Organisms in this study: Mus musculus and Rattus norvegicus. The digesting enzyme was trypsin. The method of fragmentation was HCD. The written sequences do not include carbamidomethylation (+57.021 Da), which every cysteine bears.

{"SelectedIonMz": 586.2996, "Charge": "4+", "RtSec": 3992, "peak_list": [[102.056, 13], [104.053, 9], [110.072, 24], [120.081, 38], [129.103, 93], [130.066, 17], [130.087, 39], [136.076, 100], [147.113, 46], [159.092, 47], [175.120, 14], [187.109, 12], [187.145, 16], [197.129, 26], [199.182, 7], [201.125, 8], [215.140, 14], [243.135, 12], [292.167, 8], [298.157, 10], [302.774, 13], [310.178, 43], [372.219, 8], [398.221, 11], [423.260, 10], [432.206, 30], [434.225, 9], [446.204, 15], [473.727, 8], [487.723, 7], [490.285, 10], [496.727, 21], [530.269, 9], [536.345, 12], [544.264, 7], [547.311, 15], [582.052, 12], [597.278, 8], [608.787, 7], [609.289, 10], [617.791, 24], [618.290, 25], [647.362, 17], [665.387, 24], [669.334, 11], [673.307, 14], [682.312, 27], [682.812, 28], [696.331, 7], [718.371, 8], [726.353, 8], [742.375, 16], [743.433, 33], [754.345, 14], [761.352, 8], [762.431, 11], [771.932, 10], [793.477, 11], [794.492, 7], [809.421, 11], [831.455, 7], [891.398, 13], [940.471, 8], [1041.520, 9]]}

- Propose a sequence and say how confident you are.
  [-17.0265]-QLDEREHTIEEWKELIYK
Estimated confidence: 0.99
Next best: none close

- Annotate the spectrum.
  - 136.076: imm. Y
- 129.103: y1-H2O
- 159.092: imm. W
- 147.113: y1
- 310.178: y2
- 130.087: y1-NH3
- 682.812: b11++ iso1
- 682.312: b11++
- 197.129: a2
- 618.290: b10++ iso1
- 665.387: y5
- 110.072: imm. H
- 617.791: b10++
- 496.727: b8++
- 187.145: int TI-CO
- 446.204: b7++
- 673.307: b11-H2O++
- 215.140: int TI
- 754.345: b6
- 891.398: b7
- 102.056: imm. E
- 536.345: y4
- 243.135: int IE
- 793.477: y6
- 490.285: y7++
- 423.260: y3
- 609.289: b10-H2O++ iso1
- 530.269: y16++++
- 292.167: y2-H2O
- 544.264: b9-H2O++
- 487.723: b8-H2O++
- 608.787: b10-H2O++